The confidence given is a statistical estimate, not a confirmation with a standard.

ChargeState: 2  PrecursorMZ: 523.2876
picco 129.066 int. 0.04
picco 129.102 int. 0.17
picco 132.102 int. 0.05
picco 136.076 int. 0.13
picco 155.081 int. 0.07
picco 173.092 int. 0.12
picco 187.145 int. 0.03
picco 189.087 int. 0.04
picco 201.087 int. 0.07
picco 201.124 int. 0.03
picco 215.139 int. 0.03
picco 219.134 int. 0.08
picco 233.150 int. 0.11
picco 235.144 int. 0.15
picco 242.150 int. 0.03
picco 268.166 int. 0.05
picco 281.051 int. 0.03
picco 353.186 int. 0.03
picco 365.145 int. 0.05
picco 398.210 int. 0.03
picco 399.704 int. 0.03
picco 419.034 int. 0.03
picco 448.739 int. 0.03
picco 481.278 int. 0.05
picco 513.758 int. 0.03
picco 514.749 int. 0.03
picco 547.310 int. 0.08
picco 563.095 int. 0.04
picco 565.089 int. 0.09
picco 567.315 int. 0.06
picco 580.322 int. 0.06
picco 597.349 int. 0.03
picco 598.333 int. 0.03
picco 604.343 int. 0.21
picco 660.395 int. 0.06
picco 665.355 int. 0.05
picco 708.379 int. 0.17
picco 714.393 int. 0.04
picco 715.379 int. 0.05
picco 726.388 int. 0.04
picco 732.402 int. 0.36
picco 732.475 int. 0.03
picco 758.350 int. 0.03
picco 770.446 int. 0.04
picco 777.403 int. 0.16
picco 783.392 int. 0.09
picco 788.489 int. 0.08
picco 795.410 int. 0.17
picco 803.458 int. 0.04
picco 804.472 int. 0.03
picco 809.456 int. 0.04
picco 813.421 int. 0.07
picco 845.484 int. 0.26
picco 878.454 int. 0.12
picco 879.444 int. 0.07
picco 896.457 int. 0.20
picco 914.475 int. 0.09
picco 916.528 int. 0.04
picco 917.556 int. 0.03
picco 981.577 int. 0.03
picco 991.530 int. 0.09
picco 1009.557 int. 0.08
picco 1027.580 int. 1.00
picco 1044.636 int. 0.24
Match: EAIQRQSTL
Est. probability: 0.99
Formula: C43H76N14O16; Theoretical neutral mass: 1044.5564 Da; Intensity explained: 38%; Bond coverage: 8 of 8; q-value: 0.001; Protein match: Formin-like protein 2 (FMNL2, Q96PY5); Protein's organism: Homo sapiens
Explained peaks: 132.102: y1+, 173.092: a2+, 201.087: b2+, 215.139: y2-H2O+, 233.150: y2+, 398.210: b7-H2O++, 448.739: b8-H2O++, 580.322: b5-H2O+, 598.333: b5+, 604.343: y5+, 708.379: b6-H2O+, 714.393: y6-H2O+, 715.379: y6-NH3+, 726.388: b6+, 732.402: y6+, 795.410: b7-H2O+, 813.421: b7+, 845.484: y7+, 896.457: b8-H2O+, 914.475: b8+, 916.528: y8+

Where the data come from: Sample: Homo sapiens. Recorded for this sample: material: primary tumor tissue (colon); clinical group: colorectal signet ring cell carcinoma; extract: HLA class I peptides (W6/32 immunoprecipitation). Protease: none. The instrument was Orbitrap Ascend.